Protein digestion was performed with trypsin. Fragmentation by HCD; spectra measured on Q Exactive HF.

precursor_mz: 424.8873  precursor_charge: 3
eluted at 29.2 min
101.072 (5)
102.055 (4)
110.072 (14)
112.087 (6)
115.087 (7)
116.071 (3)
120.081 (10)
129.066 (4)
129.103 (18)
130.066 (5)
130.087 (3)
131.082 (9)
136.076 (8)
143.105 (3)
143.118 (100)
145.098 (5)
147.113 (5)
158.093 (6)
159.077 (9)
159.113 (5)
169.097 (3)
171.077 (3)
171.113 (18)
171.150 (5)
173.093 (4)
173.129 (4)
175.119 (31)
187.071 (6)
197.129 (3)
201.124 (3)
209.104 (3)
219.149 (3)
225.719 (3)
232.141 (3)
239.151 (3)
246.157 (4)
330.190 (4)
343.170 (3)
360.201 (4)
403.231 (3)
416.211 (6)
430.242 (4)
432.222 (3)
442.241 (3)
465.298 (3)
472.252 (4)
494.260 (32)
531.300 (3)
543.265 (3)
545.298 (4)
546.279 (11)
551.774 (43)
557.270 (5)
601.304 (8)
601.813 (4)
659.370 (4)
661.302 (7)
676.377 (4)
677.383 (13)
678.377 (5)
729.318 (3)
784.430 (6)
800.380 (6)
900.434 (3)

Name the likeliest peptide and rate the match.
AVDAVRDWNAR
Confidence: very high, 99%
Could also be: none close

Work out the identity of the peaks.
| m/z | ion |
|---|---|
| 175.119 | y1 |
| 246.157 | y2 |
| 360.201 | y3 |
| 546.279 | y4 |
| 661.302 | y5 |
| 494.260 | y8++ |
| 551.774 | y9++ |
| 601.304 | y10++ |
| 171.113 | b2 |
| 158.093 | y1-NH3 |
| 343.170 | y3-NH3 |
| 800.380 | y6-NH3 |
| 543.265 | y9-NH3++ |
| 143.118 | a2 |
| 159.077 | internal DA-CO |
| 187.071 | internal DA |
| 442.241 | internal DAVR |
| 112.087 | immonium R-NH3 |

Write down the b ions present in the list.
b2.

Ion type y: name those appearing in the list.
y1, y2, y3, y4, y5, y8, y9 and y10.

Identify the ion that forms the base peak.
Peak m/z 143.118 -> a2: the first 2 residues (AV), charge 1+, minus CO.

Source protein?
MSMEG_4193 family putative phosphomutase (OGH68_07005, A0ABY6I2N2), residues 129 to 139.